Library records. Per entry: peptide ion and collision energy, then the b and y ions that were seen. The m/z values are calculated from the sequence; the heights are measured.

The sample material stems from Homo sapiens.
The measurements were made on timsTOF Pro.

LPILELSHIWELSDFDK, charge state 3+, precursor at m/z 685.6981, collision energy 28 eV
409.208 45 <y3>
437.312 31 <b4>
452.269 71 <b8^2>
508.811 81 <b9^2>
566.355 80 <b5>
601.850 100 <b10^2>
688.828 71 <y11^2>
724.351 49 <y6>
745.370 60 <y12^2>
809.891 49 <y13^2>
853.394 51 <y7>
866.433 84 <y14^2>
903.530 38 <b8>
922.975 51 <y15^2>
971.501 77 <y16^2>
1039.473 46 <y8>
1202.693 37 <b10>

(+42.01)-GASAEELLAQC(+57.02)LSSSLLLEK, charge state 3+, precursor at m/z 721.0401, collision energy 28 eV
351.723 100 <y6^2>
389.239 55 <y3>
502.324 78 <y4>
702.440 74 <y6>
813.399 27 <b8>
1031.540 60 <y19^2>

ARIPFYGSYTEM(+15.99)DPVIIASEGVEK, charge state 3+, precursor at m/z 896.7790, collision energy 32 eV
432.245 48 <y4>
585.351 52 <b5>
648.320 60 <y6>
702.358 86 <y13^2>
716.832 66 <b12^2>
719.357 100 <y7>
748.414 52 <b6>
766.879 47 <y14^2>
774.345 28 <b13^2>
817.403 93 <y15^2>
822.872 30 <b14^2>
832.441 62 <y8>
872.406 58 <b15^2>
898.935 59 <y16^2>
928.948 27 <b16^2>
985.490 66 <b17^2>
1021.009 88 <b18^2>
1044.594 62 <y10>
1055.531 32 <b9>
1129.046 42 <b20^2>
1141.646 91 <y11>
1157.557 38 <b21^2>
1231.096 78 <y22^2>
1271.612 34 <b23^2>

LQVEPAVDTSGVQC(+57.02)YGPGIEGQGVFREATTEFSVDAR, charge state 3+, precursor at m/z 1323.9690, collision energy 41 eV
470.261 85 <b4>
547.283 10 <y5>
694.352 49 <y6>
737.419 45 <b7>
764.873 76 <y13^2>
935.458 100 <y17^2>
1324.674 75 <b13>

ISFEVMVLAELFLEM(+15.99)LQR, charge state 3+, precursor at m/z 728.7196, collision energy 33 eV
477.234 100 <b4>
563.297 36 <y4>
576.303 60 <b5>
692.340 45 <y5>
805.424 29 <y6>
806.412 50 <b7>
919.496 53 <b8>
952.492 59 <y7>
990.533 56 <b9>
1119.575 27 <b10>

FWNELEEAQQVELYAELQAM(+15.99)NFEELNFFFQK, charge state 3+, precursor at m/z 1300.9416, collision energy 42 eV
275.171 81 <y2>
422.240 85 <y3>
569.308 71 <y4>
577.241 24 <b4>
716.377 70 <y5>
819.367 41 <b6>
830.420 73 <y6>
948.410 44 <b7>
961.461 73 <y15^2>
1264.096 100 <y20^2>
1616.759 53 <b13>

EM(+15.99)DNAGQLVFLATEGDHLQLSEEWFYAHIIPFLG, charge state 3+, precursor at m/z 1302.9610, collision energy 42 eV
433.245 77 <y4>
577.192 59 <b5>
634.214 47 <b6>
762.272 10 <b7>
974.425 81 <b9>
979.452 100 <b18^2>
1272.582 20 <b23^2>
1305.614 8 <b12>

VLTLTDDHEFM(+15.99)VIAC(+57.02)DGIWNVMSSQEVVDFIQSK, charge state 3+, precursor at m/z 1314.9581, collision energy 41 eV
362.203 100 <y3>
737.383 63 <y6>
836.451 23 <y7>
938.926 58 <b16^2>
1023.979 29 <b18^2>
1117.019 33 <b19^2>

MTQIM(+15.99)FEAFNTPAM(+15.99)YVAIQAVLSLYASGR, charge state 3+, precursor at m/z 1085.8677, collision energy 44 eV
361.154 100 <b3>
390.210 43 <y4>
474.238 42 <b4>
553.273 51 <y5>
753.389 74 <y7>
805.949 39 <y15^2>
866.473 16 <y8>
965.541 44 <y9>
1036.579 34 <y10>
1164.637 47 <y11>